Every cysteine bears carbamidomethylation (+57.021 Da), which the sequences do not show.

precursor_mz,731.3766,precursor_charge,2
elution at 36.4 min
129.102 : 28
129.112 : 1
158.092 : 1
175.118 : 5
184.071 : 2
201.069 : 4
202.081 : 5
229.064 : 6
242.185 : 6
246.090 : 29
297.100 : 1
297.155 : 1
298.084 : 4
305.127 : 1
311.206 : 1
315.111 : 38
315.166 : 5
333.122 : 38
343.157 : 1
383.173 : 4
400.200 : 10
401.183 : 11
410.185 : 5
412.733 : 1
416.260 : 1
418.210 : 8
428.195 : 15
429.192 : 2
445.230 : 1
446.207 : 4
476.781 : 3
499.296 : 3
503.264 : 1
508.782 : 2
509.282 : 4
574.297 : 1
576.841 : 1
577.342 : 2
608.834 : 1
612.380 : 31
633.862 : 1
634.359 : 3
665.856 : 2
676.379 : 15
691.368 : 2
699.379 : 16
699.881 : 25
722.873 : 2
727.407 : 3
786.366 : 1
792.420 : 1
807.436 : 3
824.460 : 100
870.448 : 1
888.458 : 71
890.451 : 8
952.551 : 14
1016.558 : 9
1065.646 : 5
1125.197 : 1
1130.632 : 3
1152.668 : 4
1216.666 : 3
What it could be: {"MNSLKPDLM[Oxidation]QLR": "near certain"}
Molecular formula: C61H108N18O19S2
Theoretical neutral mass: 1460.7480 Da
Mass error: -6.4 ppm
Share of listed intensity explained: 82%
Bond coverage: 8 of 11
Neutral mass: 1460.739 Da
Order taken from the database: P6-D7, L8-M9, Q10-L11
Ion assignments:
129.112  imm R
158.092  y1-17
175.118  y1
184.071  internal NS-18
202.081  internal NS
229.064  b2-17
242.185  internal LK
246.090  b2
297.155  internal NSL-18
305.127  a3
315.111  b3-18
315.166  internal NSL
333.122  b3
416.260  y3
418.210  a4
428.195  b4-18
446.207  b4
476.781  y8-64^2
499.296  y4-64
508.782  y8^2
574.297  b5
576.841  y10-64^2
608.834  y10^2
612.380  y5-64
633.862  y11-64^2
665.856  y11^2
676.379  y5
699.379  parent-64^2
699.881  parent-64^2+i
722.873  parent-17^2
727.407  y6-64
824.460  y7-64
870.448  y7-18
888.458  y7
952.551  y8-64
1016.558  y8
1152.668  y10-64
1216.666  y10

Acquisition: Species sampled: Homo sapiens. The proteins were cleaved with trypsin. The technique used to fragment the peptides was HCD.